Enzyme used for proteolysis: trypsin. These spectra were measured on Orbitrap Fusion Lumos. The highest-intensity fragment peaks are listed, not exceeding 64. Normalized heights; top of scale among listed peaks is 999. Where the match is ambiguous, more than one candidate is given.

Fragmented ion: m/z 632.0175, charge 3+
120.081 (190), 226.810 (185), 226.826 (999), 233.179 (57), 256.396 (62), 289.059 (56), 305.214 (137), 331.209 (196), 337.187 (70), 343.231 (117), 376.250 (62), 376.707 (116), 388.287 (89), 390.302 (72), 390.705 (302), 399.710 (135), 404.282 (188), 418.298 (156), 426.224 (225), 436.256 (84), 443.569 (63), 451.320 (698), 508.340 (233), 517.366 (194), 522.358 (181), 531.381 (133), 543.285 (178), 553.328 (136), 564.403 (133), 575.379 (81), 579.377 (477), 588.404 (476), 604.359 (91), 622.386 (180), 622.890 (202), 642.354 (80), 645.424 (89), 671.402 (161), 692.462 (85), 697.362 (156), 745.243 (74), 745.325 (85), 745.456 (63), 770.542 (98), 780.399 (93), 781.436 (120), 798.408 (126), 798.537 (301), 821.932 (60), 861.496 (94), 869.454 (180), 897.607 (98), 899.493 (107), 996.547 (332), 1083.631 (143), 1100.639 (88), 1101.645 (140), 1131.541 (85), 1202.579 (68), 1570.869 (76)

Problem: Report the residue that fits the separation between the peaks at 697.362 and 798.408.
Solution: Here the gap is 101.046, a match for threonine (T) with its residue mass of 101.048.

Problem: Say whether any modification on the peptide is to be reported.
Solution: Yes, namely a TMTpro tag on the N-terminus and a TMTpro tag on K12.

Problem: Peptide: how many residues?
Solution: 12 residues.

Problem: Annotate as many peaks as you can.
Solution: 451.320 y1 | 522.358 y2 | 579.377 y3 | 692.462 y4 | 436.256 b1 | 697.362 b3 | 798.408 b4 | 869.454 b5 | 1131.541 b7 | 1202.579 b8 | 861.496 y6-NH3 | 780.399 b4-H2O | 120.081 immonium F | 305.214 tag ion

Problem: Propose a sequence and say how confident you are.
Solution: [+304.2071]-MFNTAFDALGAK[+304.2071] (0.99)

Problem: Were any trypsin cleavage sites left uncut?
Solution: No site was missed.

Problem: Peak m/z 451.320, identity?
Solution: The signal at m/z 451.320 corresponds to y1, namely the last residue (K), charge 1+.

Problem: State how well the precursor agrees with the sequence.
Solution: The calculated m/z comes out at 632.0178, for an error of -0.5 ppm.